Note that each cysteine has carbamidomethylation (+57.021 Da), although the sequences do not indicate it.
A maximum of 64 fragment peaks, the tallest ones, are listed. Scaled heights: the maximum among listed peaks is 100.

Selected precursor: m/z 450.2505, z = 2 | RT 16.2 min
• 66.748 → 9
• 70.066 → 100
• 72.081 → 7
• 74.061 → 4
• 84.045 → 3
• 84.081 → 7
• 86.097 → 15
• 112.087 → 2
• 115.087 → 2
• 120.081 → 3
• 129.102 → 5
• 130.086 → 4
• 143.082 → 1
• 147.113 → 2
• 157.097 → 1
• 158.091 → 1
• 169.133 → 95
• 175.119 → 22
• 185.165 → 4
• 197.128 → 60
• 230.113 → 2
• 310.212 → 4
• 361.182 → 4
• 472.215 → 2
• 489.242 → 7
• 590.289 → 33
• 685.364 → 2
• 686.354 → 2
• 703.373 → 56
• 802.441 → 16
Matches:
  PVITQADR [near certain]
Modified residues: none
Calculated monoisotopic mass: 898.4872 Da
Share of listed intensity explained: 92%
From protein: Soluble lytic murein transglycosylase SdpA (sdpA, A0A0H3C7P1)
Residues: 430-437
Taxon: Caulobacter vibrioides
Peptide ends: one end was not made by the enzyme
Order taken from the database: A6-D7
Ions assigned:
• 66.748 → 9 = unassigned
• 70.066 → 100 = immonium P
• 72.081 → 7 = immonium V
• 74.061 → 4 = immonium T
• 84.045 → 3 = immonium Q-17
• 84.081 → 7 = unassigned
• 86.097 → 15 = immonium L/I
• 112.087 → 2 = immonium R-17
• 115.087 → 2 = unassigned
• 120.081 → 3 = unassigned
• 129.102 → 5 = unassigned
• 130.086 → 4 = unassigned
• 143.082 → 1 = unassigned
• 147.113 → 2 = unassigned
• 157.097 → 1 = unassigned
• 158.091 → 1 = y(1)-17
• 169.133 → 95 = a(2)
• 175.119 → 22 = y(1)
• 185.165 → 4 = unassigned
• 197.128 → 60 = b(2)
• 230.113 → 2 = internal-TQ
• 310.212 → 4 = b(3)
• 361.182 → 4 = y(3)
• 472.215 → 2 = y(4)-17
• 489.242 → 7 = y(4)
• 590.289 → 33 = y(5)
• 685.364 → 2 = y(6)-18
• 686.354 → 2 = unassigned
• 703.373 → 56 = y(6)
• 802.441 → 16 = y(7)

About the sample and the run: Taxon: Caulobacter vibrioides. Sample details: strain: NA1000 derivative; material: cells; extract: anti-FLAG co-immunoprecipitation after formaldehyde crosslinking. Protein cleavage by trypsin. The fragmentation method was HCD, and the measurements were made on Q Exactive Plus.